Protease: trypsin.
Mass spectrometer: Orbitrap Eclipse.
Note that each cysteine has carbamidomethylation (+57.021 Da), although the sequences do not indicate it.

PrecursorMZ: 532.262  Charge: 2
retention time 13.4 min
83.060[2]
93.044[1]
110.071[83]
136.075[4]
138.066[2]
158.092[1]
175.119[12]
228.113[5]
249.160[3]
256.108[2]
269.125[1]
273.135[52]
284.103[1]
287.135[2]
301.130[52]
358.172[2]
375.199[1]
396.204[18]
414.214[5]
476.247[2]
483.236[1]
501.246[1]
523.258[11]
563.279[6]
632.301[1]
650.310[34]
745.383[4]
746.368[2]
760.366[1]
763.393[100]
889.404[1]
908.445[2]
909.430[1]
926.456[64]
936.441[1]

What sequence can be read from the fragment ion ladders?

The precursor ion (m/z 532.262, charge 2+) has a neutral mass of 1062.509 Da.

Beginning at water plus a proton (19.018), read the y ions from the C-terminus:
y1 175.119: +156.101 = R
y3 375.199: +200.080 = maybe A + E; order not shown
y4 476.247: +101.048 = T
y5 563.279: +87.032 = S
y6 650.310: +87.031 = S
y7 763.393: +113.083 = L/I
y8 926.456: +163.063 = Y
How far from the last y ion to MH+? 137.06 = H

b fragments, read from the N-terminus, starting with one proton (1.007):
b2 301.130: +300.123 = maybe H + Y, or N + W; order not shown
b3 414.214: +113.084 = L/I
b4 501.246: +87.032 = S
b? 760.366: +259.120 = maybe K + M; order not shown
b? 889.404: +129.038 = E
Last b ion to whole peptide (MH+, less water): 156.10 = R

Given the precursor mass, the b ion at 760.366 and the y ion at 375.199 break bonds that are 71.04 apart: A

The sequence assigned to this spectrum is HYLSSTAER, and its computed mass is 1062.509 Da. Telling L from I takes more than these masses.

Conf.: 99%
Peak identities: 110.071: imm(H); 136.075: imm(Y); 158.092: y1-NH3; 175.119: y1; 273.135: a2; 287.135: y2-NH3; 301.130: b2; 358.172: y3-NH3; 375.199: y3; 396.204: b3-H2O; 414.214: b3; 476.247: y4; 483.236: b4-H2O; 501.246: b4; 523.258: prec-H2O²⁺; 563.279: y5; 632.301: y6-H2O; 650.310: y6; 745.383: y7-H2O; 746.368: y7-NH3; 760.366: b7; 763.393: y7; 889.404: b8; 908.445: y8-H2O; 909.430: y8-NH3; 926.456: y8